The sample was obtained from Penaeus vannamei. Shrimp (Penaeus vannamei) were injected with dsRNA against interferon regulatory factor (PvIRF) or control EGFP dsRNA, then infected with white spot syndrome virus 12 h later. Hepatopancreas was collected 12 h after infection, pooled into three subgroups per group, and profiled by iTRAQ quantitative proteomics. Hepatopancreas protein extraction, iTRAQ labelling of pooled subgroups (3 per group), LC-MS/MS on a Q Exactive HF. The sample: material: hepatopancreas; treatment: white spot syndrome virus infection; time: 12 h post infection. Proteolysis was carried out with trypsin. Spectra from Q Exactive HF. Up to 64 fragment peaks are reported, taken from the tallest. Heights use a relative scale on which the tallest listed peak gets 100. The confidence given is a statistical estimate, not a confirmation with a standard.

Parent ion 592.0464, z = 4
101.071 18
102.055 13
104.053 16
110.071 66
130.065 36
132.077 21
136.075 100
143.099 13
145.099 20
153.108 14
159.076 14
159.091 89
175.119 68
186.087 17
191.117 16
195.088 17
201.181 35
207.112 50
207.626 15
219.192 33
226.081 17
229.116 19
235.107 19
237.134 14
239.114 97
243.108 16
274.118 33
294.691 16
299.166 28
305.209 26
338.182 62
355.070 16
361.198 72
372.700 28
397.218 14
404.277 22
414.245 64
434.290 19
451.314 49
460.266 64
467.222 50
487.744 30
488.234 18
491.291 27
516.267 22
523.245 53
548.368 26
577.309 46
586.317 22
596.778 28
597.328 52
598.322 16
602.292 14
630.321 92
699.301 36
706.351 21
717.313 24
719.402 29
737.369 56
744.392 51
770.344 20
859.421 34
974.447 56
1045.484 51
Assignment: (itraq8)-RHNFDGLDVDWEYPAAR, 90%
Mods: an iTRAQ 8-plex tag on the N-terminus | Formula: C99[13C]7H153N30[15N]O31 | Precursor mass error: +0.5 ppm | Explained intensity: 31% | Bonds covered: 7 of 16 | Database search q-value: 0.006 | Neutral mass: 2364.156 Da | Residues the ladder does not order: R1-G6, L7-D8, V9-D10, P14-A16
Interpreted peaks: 102.055 imm. E; 110.071 imm. H; 136.075 imm. Y; 159.091 imm. W; 175.119 y1; 207.626 y4^2+; 305.209 tag ion; 397.218 y4-NH3; 414.245 y4; 516.267 b6^2+; 577.309 y5; 630.321 b8^2+; 706.351 y6; 737.369 b10^2+